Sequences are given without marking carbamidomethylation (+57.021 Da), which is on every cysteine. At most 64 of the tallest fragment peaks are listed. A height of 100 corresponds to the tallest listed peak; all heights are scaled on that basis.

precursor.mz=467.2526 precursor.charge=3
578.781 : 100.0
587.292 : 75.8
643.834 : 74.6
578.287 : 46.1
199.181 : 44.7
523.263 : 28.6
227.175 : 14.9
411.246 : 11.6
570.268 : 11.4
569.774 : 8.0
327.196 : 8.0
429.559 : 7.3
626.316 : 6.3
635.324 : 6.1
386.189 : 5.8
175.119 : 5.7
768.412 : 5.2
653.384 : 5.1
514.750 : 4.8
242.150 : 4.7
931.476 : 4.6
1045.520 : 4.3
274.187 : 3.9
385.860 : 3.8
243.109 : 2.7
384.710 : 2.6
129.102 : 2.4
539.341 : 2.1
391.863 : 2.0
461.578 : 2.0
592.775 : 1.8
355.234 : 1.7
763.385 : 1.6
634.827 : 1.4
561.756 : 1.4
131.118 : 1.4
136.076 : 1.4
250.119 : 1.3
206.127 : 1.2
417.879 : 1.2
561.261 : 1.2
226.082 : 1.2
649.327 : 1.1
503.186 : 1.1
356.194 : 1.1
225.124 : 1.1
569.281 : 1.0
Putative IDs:
- ILQNYDNKHVR (confidence 99%)
Mods: none
Molecular formula: C61H98N20O18
Mass error: -0.6 ppm
Intensity explained: 90%
Backbone bonds with an ion: 10 of 10
Observed mass: 1398.736 Da
Order not fixed by the main ion series: none
Fragment ions:
y1 175.12
y2 274.19
y3 411.25
y3(2+) 206.13
y4 539.34
y5 653.38
y5(2+) 327.20
y6 768.41
y6(2+) 384.71
y7 931.48
y8 1045.52
y8(2+) 523.26
y9(2+) 587.29
y9(3+) 391.86
y10(2+) 643.83
y10(3+) 429.56
b2 227.18
b3 355.23
y8-NH3(2+) 514.75
y9-H2O(2+) 578.29
y9-NH3(2+) 578.78
y10-H2O(2+) 634.83
y10-NH3(2+) 635.32
a2 199.18
p-NH3(3+) 461.58
internal LQ 242.15
internal QN 243.11
internal LQN 356.19
Y immonium 136.08

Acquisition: Sample details: run type: standard. The data were collected using HCD fragmentation. These are synthetic peptides, not a digest.